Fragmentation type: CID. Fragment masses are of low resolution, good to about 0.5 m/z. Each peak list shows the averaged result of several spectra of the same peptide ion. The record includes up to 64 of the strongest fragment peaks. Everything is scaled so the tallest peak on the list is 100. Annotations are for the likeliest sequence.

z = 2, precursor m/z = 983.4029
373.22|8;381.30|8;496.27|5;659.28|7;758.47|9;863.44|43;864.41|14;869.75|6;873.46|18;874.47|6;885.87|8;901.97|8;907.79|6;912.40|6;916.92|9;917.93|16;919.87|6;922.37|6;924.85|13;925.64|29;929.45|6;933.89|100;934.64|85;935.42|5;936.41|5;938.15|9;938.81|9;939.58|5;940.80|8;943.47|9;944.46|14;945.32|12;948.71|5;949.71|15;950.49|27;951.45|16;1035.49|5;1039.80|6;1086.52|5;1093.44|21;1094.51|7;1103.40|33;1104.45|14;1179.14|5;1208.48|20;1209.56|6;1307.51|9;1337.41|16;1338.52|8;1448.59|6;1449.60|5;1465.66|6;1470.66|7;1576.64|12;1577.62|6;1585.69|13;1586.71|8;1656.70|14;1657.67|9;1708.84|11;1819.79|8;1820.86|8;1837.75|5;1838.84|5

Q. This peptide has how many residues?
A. It contains 16 residues.

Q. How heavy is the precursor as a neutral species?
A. A neutral mass of 1964.791 Da follows from (m/z − 1.00728) × 2.

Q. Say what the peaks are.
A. 381.30 (y3) | 496.27 (y4) | 659.28 (y5) | 863.44 (y7) | 1093.44 (y9) | 1208.48 (y10) | 1337.41 (y11) | 1465.66 (y12) | 1708.84 (y14) | 1837.75 (y15) | 373.22 (b3) | 758.47 (b6) | 873.46 (b7) | 1103.40 (b9) | 1307.51 (b11) | 1470.66 (b12) | 1585.69 (b13) | 1656.70 (b14) | 1448.59 (y12-NH3) | 1576.64 (y13-NH3) | 1086.52 (b9-NH3) | 864.41 (y7 13C) | 874.47 (b7 13C) | 1094.51 (y9 13C) | 1104.45 (b9 13C) | 1209.56 (y10 13C) | 1338.52 (y11 13C) | 1449.60 (y12-NH3 13C) | 1577.62 (y13-NH3 13C) | 1586.71 (b13 13C) | 1657.67 (b14 13C) | 1838.84 (y15 13C)

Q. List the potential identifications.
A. KEDQQEDDDGFYDAYK
Conf.: 0.99

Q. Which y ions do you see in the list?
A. y3, y4, y5, y7, y9, y10, y11, y12, y14 and y15.